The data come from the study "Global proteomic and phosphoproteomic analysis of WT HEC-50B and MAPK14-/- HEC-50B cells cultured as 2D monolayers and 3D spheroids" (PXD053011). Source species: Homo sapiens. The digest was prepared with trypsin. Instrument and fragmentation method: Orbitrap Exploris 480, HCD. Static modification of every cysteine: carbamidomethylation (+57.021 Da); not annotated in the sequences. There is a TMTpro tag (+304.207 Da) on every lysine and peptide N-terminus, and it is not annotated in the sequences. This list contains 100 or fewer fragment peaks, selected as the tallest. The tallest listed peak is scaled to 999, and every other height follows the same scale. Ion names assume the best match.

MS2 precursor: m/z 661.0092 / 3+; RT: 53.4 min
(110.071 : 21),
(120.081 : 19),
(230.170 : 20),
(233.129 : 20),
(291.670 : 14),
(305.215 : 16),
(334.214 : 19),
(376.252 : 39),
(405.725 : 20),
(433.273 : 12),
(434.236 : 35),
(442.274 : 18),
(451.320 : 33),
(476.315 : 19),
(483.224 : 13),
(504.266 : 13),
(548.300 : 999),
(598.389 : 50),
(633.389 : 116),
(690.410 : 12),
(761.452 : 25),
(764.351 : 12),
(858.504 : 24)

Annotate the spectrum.
y(1) 451.320
y(2) 598.389
y(3) 761.452
y(4) 858.504
b(1) 442.274
b(6)^2 483.224
b(3)-H3PO4^2 291.670
b(5)-H3PO4^2 405.725
b(6)-H3PO4^2 434.236
imm(H) 110.071
imm(F) 120.081
cleaved tag 305.215

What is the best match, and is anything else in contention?
HAS[Phospho]LDGASPYFK
How sure: near certain

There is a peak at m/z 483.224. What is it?
The signal at m/z 483.224 corresponds to b(6)^2, namely the first 6 residues (HASLDG), charge 2+.

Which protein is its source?
Voltage-dependent calcium channel beta subunit-associated regulatory protein (CBARP, Q8N350), residues 297 to 308.